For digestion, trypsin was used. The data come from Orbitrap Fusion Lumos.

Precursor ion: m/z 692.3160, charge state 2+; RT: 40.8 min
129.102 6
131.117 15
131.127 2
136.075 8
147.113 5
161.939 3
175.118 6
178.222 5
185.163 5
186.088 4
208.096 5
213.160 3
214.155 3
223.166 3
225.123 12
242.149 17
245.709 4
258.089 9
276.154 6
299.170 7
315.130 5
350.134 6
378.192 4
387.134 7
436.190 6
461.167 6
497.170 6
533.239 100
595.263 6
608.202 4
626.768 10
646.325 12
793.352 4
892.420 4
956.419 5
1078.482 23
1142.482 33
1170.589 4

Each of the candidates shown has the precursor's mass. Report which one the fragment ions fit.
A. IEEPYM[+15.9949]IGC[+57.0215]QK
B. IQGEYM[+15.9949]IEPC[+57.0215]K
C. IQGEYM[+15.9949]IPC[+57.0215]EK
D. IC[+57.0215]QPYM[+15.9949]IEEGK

The peptide is IQGEYM[+15.9949]IPC[+57.0215]EK (C). Matching b and y ions: 2 for A, 8 for B, 10 for C and 1 for D.

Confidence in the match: 99%
Interpreted peaks: {"y4": 533.239, "y9": 1142.482, "y9-CH4SO": 1078.482, "b2": 242.149, "y5": 646.325, "b2-NH3": 225.123, "y10-H2O 2+": 626.768, "int. PC[+57.0215]": 258.089, "immonium Y": 136.075, "b3": 299.170, "int. PC[+57.0215]E": 387.134, "y3": 436.190, "y2": 276.154, "y1-H2O": 129.102, "int. GEYM[+15.9949]": 497.170, "int. GEY": 350.134, "y1": 147.113, "int. QGE": 315.130, "y7": 956.419, "y6": 793.352, "int. QG": 186.088, "y7-CH4SO": 892.420, "a2": 214.155}